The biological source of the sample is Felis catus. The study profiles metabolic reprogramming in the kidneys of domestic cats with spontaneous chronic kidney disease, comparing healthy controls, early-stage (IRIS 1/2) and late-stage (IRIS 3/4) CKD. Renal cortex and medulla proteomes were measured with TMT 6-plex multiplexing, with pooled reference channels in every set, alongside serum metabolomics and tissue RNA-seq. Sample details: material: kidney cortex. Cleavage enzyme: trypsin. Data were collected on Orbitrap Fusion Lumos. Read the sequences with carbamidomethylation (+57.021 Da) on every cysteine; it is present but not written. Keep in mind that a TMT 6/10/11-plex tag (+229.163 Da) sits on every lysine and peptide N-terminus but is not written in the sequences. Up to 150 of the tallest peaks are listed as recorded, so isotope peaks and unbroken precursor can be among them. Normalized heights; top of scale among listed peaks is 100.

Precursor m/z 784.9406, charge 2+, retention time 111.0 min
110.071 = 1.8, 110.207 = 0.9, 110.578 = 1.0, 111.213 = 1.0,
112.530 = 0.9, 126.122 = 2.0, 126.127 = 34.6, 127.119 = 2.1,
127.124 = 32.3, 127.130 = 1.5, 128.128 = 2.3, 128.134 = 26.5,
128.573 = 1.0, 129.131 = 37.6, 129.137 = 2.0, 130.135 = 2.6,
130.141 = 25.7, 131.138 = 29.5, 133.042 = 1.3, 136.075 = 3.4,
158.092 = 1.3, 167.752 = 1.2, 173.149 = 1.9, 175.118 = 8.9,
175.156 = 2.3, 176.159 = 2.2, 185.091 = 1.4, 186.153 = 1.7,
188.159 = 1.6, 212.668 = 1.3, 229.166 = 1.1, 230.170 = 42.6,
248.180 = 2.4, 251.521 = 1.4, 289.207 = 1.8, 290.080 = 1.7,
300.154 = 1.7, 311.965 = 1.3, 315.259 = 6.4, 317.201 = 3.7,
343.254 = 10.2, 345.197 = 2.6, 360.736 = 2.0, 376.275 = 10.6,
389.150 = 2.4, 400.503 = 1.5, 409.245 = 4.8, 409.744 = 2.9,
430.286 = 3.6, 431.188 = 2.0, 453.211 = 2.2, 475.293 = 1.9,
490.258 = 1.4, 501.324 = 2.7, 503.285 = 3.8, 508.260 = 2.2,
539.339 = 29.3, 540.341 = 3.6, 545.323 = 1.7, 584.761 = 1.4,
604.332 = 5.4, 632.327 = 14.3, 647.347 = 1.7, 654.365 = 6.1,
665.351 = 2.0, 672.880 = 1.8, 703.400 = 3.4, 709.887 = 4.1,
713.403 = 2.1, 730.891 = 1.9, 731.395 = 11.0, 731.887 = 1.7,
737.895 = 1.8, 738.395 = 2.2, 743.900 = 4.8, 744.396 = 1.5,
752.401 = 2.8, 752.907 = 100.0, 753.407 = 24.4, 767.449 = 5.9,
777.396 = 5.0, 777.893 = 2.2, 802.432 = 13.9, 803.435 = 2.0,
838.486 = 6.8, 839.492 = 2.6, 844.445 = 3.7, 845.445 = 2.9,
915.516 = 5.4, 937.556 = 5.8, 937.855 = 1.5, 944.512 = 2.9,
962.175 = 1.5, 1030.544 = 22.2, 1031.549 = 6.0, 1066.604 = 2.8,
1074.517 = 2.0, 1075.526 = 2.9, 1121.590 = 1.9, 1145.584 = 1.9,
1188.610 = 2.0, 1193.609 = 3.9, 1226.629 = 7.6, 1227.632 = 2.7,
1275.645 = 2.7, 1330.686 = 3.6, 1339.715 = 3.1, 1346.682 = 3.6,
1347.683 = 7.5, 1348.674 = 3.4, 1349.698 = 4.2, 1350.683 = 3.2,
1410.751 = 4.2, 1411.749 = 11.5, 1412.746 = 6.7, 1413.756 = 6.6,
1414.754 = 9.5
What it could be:
#1 ICEVALDYK, probability 99%
Modifications: only the fixed ones | Elemental formula: C65[13C]8H119N13[15N]2O20S | Calculated mass: 1567.8686 Da | Error: -1.2 ppm | Share of listed intensity explained: 58% | Protein match: Spectrin beta chain (SPTBN1, A0ABI7VQT8) | Location: 2263-2271
Ion assignments: 376.275 = y1 +K, 539.339 = y2 +Y, 654.365 = y3 +D, 767.449 = y4 +L, 838.486 = y5 +A, 937.556 = y6 +V, 1066.604 = y7 +E, 1226.629 = y8 +C, 343.254 = b1 +I, 503.285 = b2 +C, 632.327 = b3 +E, 731.395 = b4 +V, 802.432 = b5 +A, 915.516 = b6 +L, 1030.544 = b7 +D, 1193.609 = b8 +Y, 315.259 = a1, 475.293 = a2, 604.332 = a3, 703.400 = a4, 300.154 = internal EVA, 389.150 = internal CEV, 133.042 = Imm-C(cam), 136.075 = Imm-Y, 230.170 = cleaved tag, 126.122 = reporter ion, 126.127 = reporter ion, 127.119 = reporter ion, 127.124 = reporter ion, 127.130 = reporter ion, 128.128 = reporter ion, 128.134 = reporter ion, 129.131 = reporter ion, 129.137 = reporter ion, 130.135 = reporter ion, 130.141 = reporter ion, 131.138 = reporter ion, 540.341 = y2 13C, 803.435 = b5 13C, 839.492 = y5 13C, 1031.549 = b7 13C, 1227.632 = y8 13C